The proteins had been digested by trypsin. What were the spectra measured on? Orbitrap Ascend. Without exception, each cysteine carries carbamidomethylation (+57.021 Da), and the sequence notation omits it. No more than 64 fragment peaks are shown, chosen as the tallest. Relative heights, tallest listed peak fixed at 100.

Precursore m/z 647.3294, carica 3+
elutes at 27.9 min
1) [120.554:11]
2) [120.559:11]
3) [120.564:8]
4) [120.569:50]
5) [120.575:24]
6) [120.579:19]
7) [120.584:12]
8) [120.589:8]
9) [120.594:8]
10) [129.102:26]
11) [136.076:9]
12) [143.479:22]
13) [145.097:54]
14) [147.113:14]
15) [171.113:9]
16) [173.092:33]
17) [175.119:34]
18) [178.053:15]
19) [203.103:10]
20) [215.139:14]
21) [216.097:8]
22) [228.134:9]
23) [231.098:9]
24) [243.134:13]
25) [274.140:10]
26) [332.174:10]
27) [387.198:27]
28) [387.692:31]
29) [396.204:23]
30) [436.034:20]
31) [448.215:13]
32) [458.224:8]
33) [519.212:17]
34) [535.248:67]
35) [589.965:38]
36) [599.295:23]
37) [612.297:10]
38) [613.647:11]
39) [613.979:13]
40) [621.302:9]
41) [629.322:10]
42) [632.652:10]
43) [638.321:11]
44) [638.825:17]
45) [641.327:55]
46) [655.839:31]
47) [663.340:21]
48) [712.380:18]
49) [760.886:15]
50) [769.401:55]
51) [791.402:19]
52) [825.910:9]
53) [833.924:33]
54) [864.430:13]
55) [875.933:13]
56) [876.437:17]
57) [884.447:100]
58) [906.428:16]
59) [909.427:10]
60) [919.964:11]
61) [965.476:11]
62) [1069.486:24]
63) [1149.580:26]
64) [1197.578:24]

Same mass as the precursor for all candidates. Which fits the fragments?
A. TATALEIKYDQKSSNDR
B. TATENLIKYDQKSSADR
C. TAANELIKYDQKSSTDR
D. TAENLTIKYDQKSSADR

Choice B (TATENLIKYDQKSSADR). How many b and y ions does each candidate match? 7 for A, 20 for B, 5 for C and 17 for D.

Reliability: almost certain, 99%
Assignments:
884.447	y15^2
535.248	y5
641.327	precursor-18^3
769.401	y13^2
145.097	a2
589.965	y15^3
175.119	y1
833.924	y14^2
173.092	b2
655.839	y11^2
387.692	y7-17^2
387.198	y7-18^2
1149.580	b10
1069.486	y9
1197.578	y10
396.204	y7^2
599.295	y10^2
663.340	y6
791.402	y7
712.380	y12^2
876.437	y15-17^2 13C
906.428	y8
760.886	y13-17^2
613.979	y16^3 13C
875.933	y15-17^2
448.215	y4
919.964	y16^2
613.647	y16^3
612.297	b6-18
274.140	b3
332.174	y6^2
203.103	internal-TE-28
231.098	internal-TE
228.134	internal-NL
136.076	Y immonium
216.097	y4-17^2
458.224	internal-TENL